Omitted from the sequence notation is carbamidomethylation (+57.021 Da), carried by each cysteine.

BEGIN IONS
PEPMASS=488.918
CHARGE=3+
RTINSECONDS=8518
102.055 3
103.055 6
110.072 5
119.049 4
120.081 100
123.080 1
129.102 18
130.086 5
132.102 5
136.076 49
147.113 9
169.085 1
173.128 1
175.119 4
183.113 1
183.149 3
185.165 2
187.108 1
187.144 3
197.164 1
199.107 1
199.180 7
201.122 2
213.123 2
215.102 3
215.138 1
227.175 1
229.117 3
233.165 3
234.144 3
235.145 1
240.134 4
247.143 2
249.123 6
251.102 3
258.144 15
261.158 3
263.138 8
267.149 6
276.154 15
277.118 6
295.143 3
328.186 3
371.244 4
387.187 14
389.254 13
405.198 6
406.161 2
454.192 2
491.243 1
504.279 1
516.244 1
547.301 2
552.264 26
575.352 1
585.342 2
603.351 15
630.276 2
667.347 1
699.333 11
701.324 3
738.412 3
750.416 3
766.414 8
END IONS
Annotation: y1 (147.113); y2 (276.154); y3 (405.198); y4 (552.264); y5 (699.333); b3 (389.254); b5 (603.351); b6 (766.414); y1-H2O (129.102); y1-NH3 (130.086); y2-H2O (258.144); y3-H2O (387.187); b3-H2O (371.244); b5-H2O (585.342); a5 (575.352); a6 (738.412); internal VD-CO (187.108); internal VD (215.102); internal FI-CO (233.165); internal FE-CO (249.123); internal FI (261.158); internal FF-CO (267.149); internal FE (277.118); internal FF (295.143); internal IVD (328.186); internal FEE (406.161); E immonium (102.055); F immonium (120.081); Y immonium (136.076)
Peptide matches:
1. KFIVDYFFEEK - 99%
PTMs: none; Molecular formula: C73H101N13O19; Explained intensity: 79%; Source protein: Copine-5 (Cpne5, Q8JZW4); Protein positions: 79-89

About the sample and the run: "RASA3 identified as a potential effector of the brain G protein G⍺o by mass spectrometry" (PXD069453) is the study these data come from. Sample origin: Mus musculus. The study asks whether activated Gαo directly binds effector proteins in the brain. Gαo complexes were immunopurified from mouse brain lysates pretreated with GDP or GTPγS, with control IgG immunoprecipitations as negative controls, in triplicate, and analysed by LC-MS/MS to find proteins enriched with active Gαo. The sample: material: whole brain lysate immunoprecipitate; treatment: anti-Gαo IP, GTPγS; dose: 100 µM nucleotide; extract: gel plug in-gel tryptic digest. The proteins had been digested by trypsin. The peptides were measured on Q Exactive Plus.